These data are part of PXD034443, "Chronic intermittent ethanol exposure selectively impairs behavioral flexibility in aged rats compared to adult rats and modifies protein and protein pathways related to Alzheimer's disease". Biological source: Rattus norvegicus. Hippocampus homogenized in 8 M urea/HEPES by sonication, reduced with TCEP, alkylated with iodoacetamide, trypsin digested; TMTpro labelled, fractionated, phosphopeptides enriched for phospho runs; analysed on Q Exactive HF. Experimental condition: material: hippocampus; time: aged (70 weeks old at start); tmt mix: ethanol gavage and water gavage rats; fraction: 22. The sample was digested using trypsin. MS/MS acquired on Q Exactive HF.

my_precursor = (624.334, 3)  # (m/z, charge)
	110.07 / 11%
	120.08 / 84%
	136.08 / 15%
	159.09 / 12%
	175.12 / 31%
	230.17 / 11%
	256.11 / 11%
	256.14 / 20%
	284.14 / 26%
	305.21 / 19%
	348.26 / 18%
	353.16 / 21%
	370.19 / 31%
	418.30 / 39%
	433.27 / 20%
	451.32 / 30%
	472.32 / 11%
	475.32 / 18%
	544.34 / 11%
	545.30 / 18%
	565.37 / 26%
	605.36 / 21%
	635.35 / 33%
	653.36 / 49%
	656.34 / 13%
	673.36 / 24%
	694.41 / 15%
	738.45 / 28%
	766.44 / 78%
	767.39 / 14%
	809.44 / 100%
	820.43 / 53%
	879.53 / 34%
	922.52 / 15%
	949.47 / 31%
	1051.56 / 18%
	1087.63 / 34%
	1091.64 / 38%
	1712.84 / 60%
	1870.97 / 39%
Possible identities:
  (+304.21)-LFEDLEFQQLER (secure, 99%)
Formula: C79[13C]7H132N18[15N]2O26 | Cleavages seen: 9 of 11 | From protein: Pleckstrin homology-like domain family B member 1 (Phldb1, Q63312) | Protein's organism: Rattus norvegicus
Annotated peaks: {"imm. F": 120.08, "y1": 175.12, "whole tag": 305.21, "b1": 418.30, "y4": 545.30, "b2": 565.37, "y5-17": 656.34, "y5": 673.36, "b3": 694.41, "b4": 809.44, "y6": 820.43, "b5": 922.52, "y7": 949.47, "b6": 1051.56}